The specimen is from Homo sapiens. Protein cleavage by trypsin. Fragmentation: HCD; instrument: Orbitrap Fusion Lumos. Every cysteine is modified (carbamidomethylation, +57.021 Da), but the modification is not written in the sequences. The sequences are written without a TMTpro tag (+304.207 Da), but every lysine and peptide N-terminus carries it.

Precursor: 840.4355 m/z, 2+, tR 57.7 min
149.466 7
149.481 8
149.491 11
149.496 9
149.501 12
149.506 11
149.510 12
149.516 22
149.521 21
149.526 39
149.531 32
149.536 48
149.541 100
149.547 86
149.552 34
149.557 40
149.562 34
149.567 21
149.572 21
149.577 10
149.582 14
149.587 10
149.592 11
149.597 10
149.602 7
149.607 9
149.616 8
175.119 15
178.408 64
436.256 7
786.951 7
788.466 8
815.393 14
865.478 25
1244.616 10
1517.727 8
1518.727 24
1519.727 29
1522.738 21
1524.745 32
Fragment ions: 175.119 y1 +R, 865.478 y7, 1244.616 y10 +YTD, 436.256 b1 +M, 815.393 b4 +YTD
Peptide: MYTDLATIYER, probability 60%
Neutral mass: 1678.856 Da